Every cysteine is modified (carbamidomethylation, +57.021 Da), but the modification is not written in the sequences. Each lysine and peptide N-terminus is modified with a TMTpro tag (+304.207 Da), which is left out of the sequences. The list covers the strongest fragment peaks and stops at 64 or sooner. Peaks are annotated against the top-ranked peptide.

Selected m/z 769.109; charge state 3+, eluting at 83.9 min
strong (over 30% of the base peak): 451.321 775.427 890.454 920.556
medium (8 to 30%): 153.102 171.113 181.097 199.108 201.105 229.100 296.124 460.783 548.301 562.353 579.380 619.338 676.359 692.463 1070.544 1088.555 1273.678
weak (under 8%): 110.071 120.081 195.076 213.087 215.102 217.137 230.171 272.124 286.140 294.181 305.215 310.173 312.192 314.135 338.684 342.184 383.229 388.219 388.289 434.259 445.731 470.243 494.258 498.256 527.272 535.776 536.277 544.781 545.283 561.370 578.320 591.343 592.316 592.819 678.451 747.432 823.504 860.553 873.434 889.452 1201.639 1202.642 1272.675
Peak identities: {"171.113": "int(PT-CO)", "181.097": "int(PT-H2O)", "199.108": "int(PT)", "201.105": "int(PM-CO)", "213.087": "int(DP)", "215.102": "int(VD)", "229.100": "int(PM)", "272.124": "int(GVD)", "294.181": "int(PTL-H2O)", "296.124": "int(DPT-H2O)", "305.215": "tag ion", "312.192": "int(PTL)", "314.135": "int(DPT)", "342.184": "int(IPM)", "383.229": "int(PTLA)", "434.259": "b1", "451.321": "y1", "460.783": "y5++", "470.243": "int(PMIQ)", "548.301": "b2", "561.370": "y2-H2O", "562.353": "y2-NH3", "579.380": "y2", "591.343": "a3", "619.338": "b3", "676.359": "b4", "692.463": "y3", "747.432": "a5", "775.427": "b5", "823.504": "y4", "873.434": "b6-NH3", "890.454": "b6", "920.556": "y5", "1070.544": "b8-H2O", "1088.555": "b8", "1201.639": "b9", "1202.642": "b9 isotope", "1272.675": "b10", "1273.678": "b10 isotope"}
Peptide call: ENAGVDPTLAIPMIQK, probability 0.99
Monoisotopic mass: 2304.3008 Da
Share of listed intensity explained: 86%
Bonds covered: 14 of 15
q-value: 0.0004
Protein: G-patch domain and KOW motifs-containing protein (GPKOW, Q92917)
Protein positions: 120-135
Protein's organism: Homo sapiens
Observed mass: 2304.305 Da
Order not shown by the fragments: P7-T8

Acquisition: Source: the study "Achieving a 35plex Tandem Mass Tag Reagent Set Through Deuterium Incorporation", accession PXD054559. The sample comes from Homo sapiens. Sample conditions: material: cells. Cleaved with trypsin. The spectra were recorded with HCD fragmentation.